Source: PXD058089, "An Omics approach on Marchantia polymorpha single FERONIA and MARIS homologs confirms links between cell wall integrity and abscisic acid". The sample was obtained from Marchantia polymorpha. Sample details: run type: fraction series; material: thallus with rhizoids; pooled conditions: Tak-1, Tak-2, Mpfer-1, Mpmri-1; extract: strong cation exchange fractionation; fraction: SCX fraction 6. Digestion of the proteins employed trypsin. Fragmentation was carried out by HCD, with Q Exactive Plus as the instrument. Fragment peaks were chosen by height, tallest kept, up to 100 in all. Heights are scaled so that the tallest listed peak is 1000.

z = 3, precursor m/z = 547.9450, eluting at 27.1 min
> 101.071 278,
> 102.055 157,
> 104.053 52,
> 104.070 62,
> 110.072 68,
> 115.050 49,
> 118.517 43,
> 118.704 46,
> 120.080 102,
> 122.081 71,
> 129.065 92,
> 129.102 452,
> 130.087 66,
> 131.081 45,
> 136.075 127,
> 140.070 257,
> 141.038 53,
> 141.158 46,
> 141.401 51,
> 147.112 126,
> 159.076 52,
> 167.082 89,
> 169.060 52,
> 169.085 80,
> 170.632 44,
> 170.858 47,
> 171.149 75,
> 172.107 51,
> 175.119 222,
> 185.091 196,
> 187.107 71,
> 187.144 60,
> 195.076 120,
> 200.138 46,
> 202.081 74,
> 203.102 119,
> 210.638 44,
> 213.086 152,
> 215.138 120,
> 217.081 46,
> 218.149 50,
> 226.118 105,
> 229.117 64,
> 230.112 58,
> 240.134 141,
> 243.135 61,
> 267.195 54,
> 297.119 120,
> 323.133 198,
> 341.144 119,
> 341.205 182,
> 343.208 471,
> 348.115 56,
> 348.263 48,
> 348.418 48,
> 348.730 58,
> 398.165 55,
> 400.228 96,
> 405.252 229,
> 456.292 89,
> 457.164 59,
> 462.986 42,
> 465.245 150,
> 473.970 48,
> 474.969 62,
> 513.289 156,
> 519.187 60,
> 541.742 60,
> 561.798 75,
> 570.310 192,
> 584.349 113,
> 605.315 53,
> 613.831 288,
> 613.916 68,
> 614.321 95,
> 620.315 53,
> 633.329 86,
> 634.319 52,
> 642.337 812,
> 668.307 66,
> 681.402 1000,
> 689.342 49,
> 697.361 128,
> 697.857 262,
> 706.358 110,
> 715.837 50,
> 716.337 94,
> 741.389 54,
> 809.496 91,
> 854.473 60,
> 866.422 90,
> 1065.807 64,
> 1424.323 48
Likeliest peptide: ETQGSNSEKPQIPAR
Estimated probability: 0.99
PTMs: none
Elemental formula: C67H112N22O26
Calculated mass: 1640.8118 Da
Precursor mass error: +0.8 ppm
Intensity explained: 52%
Cleavages seen: 10 of 14
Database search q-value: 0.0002
Fragment assignments:
y1 175.119
y3 343.208
y3(2+) 172.107
y4 456.292
y5 584.349
y6 681.402
y6(2+) 341.205
y7 809.496
y7(2+) 405.252
y9(2+) 513.289
y10(2+) 570.310
y11(2+) 613.831
y12(2+) 642.337
y10-17(2+) 561.798
y11-17(2+) 605.315
y12-18(2+) 633.329
y13-18(2+) 697.361
y13-17(2+) 697.857
b2-18 213.086
b3-18 341.144
b4-18 398.165
a1 102.055
a2 203.102
internal SN 202.081
internal SE 217.081
internal PQ 226.118
internal TQ 230.112
Q immonium 101.071